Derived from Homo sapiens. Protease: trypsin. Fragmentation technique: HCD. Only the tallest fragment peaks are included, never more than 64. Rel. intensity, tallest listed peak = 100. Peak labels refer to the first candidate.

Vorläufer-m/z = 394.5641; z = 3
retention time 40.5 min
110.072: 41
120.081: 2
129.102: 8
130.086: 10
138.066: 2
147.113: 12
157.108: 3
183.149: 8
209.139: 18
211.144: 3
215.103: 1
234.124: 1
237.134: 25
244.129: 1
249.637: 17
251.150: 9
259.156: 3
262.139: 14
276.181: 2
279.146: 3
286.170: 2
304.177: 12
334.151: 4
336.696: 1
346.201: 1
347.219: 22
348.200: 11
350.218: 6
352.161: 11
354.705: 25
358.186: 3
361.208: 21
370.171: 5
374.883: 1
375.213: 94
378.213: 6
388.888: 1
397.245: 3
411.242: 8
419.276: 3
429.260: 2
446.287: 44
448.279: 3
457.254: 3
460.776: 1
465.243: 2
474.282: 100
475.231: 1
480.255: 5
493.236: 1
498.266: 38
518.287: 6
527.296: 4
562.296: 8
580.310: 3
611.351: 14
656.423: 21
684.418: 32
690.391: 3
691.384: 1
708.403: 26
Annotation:
y1 +K: 147.113
y2 +D: 262.139
y3 +V: 361.208
y4 +H: 498.266
y4++: 249.637
y5 +L: 611.351
y6 +P: 708.403
y6++: 354.705
b2 +RF: 304.177
b3 +A: 375.213
b4 +V: 474.282
b5++ +P: 286.170
b6 +L: 684.418
b7++ +H: 411.242
b8++ +V: 460.776
b9++ +D: 518.287
y1-H2O: 129.102
y1-NH3: 130.086
y2-H2O: 244.129
y4-H2O: 480.255
y6-H2O: 690.391
b3-NH3: 358.186
b4-NH3: 457.254
a2: 276.181
a3: 347.219
a4: 446.287
a6: 656.423
precursor-NH3+++: 388.888
internal PL-CO: 183.149
internal HV-CO: 209.139
internal PL: 211.144
internal VD: 215.103
internal HV: 237.134
internal LH: 251.150
internal PLH: 348.200
internal LHV: 350.218
internal HVD: 352.161
internal LHVD: 465.243
internal PLHVD: 562.296
immonium H: 110.072
immonium F: 120.081
Possible peptides:
1. RFAVPLHVDK [0.99]
PTMs: none | Chemical formula: C55H88N16O13 | Theoretical neutral mass: 1180.6717 Da | Cleavages seen: 8 of 9 | Organism: Homo sapiens | Observed mass: 1180.670 Da